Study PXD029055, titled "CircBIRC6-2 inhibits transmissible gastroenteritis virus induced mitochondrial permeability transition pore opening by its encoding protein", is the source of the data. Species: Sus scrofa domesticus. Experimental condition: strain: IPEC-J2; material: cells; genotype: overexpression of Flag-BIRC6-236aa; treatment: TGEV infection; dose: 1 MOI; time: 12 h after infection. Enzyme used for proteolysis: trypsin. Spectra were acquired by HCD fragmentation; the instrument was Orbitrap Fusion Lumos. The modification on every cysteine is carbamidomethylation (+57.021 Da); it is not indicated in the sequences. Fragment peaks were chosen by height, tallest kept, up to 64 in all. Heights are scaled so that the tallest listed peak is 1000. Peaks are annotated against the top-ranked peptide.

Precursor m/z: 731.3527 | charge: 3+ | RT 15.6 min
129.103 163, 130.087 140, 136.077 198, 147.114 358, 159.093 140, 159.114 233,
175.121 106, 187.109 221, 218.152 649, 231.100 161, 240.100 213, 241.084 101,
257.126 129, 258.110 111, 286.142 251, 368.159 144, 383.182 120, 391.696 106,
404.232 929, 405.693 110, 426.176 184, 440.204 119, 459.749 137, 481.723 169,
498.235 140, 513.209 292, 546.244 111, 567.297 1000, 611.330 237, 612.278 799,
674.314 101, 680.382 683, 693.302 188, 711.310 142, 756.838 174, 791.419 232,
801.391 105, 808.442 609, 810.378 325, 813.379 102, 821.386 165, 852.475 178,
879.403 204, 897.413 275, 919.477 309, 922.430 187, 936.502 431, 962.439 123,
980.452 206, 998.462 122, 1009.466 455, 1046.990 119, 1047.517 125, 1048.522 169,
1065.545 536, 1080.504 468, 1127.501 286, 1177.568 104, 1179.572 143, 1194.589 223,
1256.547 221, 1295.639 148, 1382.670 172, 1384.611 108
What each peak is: y1 +K at 147.114 | y2 +A at 218.152 | y3 +W at 404.232 | y4 +Y at 567.297 | y5 +L at 680.382 | y6 +Q at 808.442 | y7 +Q at 936.502 | y8 +E at 1065.545 | y9 +E at 1194.589 | y10 +T at 1295.639 | y11 +S at 1382.670 | y18^2+ at 1046.990 | b2 +VS at 187.109 | b5 +SSH at 498.235 | b6 +N at 612.278 | b8 +PT at 810.378 | b8^2+ at 405.693 | b9 +S at 897.413 | b10 +T at 998.462 | b11 +E at 1127.501 | b12 +E at 1256.547 | b13 +Q at 1384.611 | b14^2+ +Q at 756.838 | b15^2+ +L at 813.379 | y1-H2O at 129.103 | y1-NH3 at 130.087 | y6-NH3 at 791.419 | y7-NH3 at 919.477 | y8-NH3 at 1048.522 | y9-NH3 at 1177.568 | b9-H2O at 879.403 | b9-H2O^2+ at 440.204 | b10-H2O at 980.452 | a2 at 159.114 | internal-TE at 231.100 | internal-EQ-H2O at 240.100 | internal-QQ at 257.126 | internal-EQ at 258.110 | internal-PTS at 286.142 | internal-SSHN at 426.176 | Imm-Y at 136.077 | Imm-W at 159.093
Proposed sequence: VSSSHNPTSTEEQQLYWAK
Reliability: 99%
PTMs: none
Intensity explained: 75%
Cleavage: one end was not made by the enzyme
Residues the ladder does not order: S3-H5, P7-T8